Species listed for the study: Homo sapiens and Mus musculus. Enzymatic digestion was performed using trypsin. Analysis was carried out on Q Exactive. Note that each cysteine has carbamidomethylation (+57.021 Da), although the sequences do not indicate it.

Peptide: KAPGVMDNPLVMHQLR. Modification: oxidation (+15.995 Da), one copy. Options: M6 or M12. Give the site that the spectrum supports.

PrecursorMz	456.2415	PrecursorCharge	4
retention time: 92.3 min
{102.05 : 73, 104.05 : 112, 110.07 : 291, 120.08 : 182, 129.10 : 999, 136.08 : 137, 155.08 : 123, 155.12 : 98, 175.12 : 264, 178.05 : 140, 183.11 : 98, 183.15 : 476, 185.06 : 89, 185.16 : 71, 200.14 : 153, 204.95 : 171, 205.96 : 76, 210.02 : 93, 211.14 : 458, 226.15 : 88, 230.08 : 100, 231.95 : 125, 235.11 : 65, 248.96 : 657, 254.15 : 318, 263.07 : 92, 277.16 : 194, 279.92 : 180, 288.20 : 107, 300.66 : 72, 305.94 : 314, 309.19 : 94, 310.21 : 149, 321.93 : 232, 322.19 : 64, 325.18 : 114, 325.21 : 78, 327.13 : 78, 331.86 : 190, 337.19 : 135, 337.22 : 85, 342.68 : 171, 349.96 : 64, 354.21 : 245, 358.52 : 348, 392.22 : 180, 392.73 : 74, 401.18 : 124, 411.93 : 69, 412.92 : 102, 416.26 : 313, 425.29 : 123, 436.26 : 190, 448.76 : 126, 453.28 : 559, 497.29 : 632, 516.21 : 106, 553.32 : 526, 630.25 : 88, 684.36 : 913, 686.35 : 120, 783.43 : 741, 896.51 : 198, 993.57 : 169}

Placement on M6 fits y8^2 at 497.29, y5 at 684.36 and y6 at 783.43; placement on M12 does not. Assigned site M6: KAPGVM(+15.99)DNPLVMHQLR.

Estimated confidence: high, 99%
Fragment annotation: M immonium = 104.05, H immonium = 110.07, internal-PG = 155.08, y1 = 175.12, b2-17 = 183.11, internal-PL-28 = 183.15, b2 = 200.14, internal-PL = 211.14, internal-DN = 230.08, internal-PGV = 254.15, internal-M(+15.99)D = 263.07, y4^2 = 277.16, y2 = 288.20, b6^2 = 300.66, internal-PLV = 310.21, internal-DNP = 327.13, y8^3 = 331.86, b4-17 = 337.19, y5^2 = 342.68, b4 = 354.21, y6^2 = 392.22, internal-PGVM(+15.99) = 401.18, y3 = 416.26, a5 = 425.29, b5-17 = 436.26, y7^2 = 448.76, b5 = 453.28, y8^2 = 497.29, y4 = 553.32, internal-PGVM(+15.99)DN = 630.25, y5 = 684.36, y6 = 783.43, y7 = 896.51, y8 = 993.57